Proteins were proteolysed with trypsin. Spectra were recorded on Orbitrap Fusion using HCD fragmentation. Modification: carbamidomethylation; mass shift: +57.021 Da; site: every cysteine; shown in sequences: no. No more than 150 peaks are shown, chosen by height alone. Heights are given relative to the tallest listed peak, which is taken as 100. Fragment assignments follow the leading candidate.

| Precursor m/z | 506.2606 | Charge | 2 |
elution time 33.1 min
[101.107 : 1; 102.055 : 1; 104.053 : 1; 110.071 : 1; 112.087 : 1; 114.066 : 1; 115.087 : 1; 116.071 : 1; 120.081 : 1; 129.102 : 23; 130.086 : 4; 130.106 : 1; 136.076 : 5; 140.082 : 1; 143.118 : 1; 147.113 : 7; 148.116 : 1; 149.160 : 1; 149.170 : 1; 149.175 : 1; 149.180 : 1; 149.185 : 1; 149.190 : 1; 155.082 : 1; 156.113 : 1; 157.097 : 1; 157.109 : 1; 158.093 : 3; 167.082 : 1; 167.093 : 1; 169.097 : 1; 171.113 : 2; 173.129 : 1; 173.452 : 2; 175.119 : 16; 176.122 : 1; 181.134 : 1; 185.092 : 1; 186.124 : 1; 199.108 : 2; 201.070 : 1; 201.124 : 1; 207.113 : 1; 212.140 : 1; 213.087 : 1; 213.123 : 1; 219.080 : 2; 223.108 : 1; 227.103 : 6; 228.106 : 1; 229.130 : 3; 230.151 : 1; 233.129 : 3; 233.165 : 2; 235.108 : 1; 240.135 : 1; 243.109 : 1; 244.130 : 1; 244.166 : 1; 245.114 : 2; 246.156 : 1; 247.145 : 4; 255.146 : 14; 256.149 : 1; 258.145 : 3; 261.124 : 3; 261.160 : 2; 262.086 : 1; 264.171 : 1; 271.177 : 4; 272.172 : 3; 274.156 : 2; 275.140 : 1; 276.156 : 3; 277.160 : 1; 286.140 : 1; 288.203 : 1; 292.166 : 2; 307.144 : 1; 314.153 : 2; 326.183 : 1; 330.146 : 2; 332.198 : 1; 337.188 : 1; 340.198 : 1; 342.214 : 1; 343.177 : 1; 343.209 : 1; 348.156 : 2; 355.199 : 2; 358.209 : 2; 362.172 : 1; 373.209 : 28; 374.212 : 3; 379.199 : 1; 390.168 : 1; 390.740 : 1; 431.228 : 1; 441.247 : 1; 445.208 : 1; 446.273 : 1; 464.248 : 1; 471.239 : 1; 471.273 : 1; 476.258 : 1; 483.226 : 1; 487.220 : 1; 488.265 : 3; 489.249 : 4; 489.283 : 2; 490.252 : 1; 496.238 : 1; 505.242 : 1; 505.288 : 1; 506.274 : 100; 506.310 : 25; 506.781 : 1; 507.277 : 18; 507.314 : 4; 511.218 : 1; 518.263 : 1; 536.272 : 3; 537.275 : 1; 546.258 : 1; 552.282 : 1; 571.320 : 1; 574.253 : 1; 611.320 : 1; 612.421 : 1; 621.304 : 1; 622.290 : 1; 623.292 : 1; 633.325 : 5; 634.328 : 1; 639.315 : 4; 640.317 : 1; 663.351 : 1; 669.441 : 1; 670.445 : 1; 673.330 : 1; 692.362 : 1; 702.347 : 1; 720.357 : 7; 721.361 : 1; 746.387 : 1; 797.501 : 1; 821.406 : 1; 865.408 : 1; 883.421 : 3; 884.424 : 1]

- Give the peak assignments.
  y_1+ 147.113; y_2+ 276.156; y_3+ 373.209; y_4+ 536.272; y_5+ 633.325; y_6+ 720.357; y_7+ 883.421; b_2+ 292.166; b_3+ 379.199; b_5+ 639.315; b_7+ 865.408; y_1-H2O+ 129.102; y_1-NH3+ 130.086; y_2-H2O+ 258.145; y_3-H2O+ 355.199; y_4-H2O+ 518.263; y_6-H2O+ 702.347; b_2-H2O+ 274.156; b_2-NH3+ 275.140; b_3-NH3+ 362.172; b_5-H2O+ 621.304; b_5-NH3+ 622.290; a_1+ 101.107; a_2+ 264.171; a_5+ 611.320; internal YSP-H2O 330.146; internal YSP 348.156; internal YPE 390.168; internal SPYP 445.208; internal PYPE 487.220; internal YSPY 511.218; imm(E) 102.055; imm(Y) 136.076; y_1-H2O+ 13C 130.106; y_1+ 13C 148.116; y_2+ 13C 277.160; y_3+ 13C 374.212; y_4+ 13C 537.275; b_5-NH3+ 13C 623.292; y_5+ 13C 634.328; b_5+ 13C 640.317; y_6+ 13C 721.361; y_7+ 13C 884.424

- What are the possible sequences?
  - KYSPYPEK [very strong]

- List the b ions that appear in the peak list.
  b2, b3, b5 and b7.

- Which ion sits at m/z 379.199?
  What appears at m/z 379.199 is b_3+, namely the first 3 residues (KYS), charge 1+.

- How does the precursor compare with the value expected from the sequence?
  Theoretical m/z = 506.2609, thus error = -0.6 ppm.